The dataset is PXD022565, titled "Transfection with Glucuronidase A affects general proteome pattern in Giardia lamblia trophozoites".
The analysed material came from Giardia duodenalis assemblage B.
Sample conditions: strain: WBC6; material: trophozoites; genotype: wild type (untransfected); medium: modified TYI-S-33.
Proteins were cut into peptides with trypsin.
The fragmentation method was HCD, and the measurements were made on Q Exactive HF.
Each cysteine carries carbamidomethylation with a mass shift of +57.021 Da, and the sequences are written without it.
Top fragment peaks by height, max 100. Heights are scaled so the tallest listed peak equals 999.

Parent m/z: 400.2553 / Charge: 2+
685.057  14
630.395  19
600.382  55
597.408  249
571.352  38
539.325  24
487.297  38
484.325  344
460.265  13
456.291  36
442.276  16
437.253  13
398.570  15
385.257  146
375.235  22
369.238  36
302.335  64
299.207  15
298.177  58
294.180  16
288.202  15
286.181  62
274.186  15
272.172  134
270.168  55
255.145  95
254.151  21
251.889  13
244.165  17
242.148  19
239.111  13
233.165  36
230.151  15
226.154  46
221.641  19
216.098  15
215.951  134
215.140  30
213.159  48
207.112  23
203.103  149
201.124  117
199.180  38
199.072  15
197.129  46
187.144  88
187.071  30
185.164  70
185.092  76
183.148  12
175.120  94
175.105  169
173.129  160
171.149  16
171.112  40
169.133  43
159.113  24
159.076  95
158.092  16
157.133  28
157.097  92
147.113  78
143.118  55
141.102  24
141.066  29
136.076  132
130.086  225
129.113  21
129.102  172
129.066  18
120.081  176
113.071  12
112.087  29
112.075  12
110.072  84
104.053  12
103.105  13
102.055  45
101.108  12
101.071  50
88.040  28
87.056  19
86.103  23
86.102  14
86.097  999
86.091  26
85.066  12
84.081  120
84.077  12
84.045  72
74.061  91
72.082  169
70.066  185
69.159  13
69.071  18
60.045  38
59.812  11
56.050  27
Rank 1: TTIVIPR (confidence 0.99)
Elemental formula: C36H66N10O10
Calculated mass: 798.4963 Da
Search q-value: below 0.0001
Species: Giardia duodenalis
Precursor neutral mass: 798.496 Da
Assigned peaks:
70.066,immonium P
72.082,immonium V
74.061,a1
86.097,immonium L/I
112.087,immonium R-NH3
129.113,immonium R
158.092,y1-NH3
175.120,y1
185.092,b2-H2O
185.164,internal IV-CO
187.144,internal TI-CO
197.129,internal TI-H2O
203.103,b2
213.159,internal IV
215.140,internal TI
255.145,y2-NH3
272.172,y2
298.177,b3-H2O
299.207,y5++
385.257,y3
484.325,y4
597.408,y5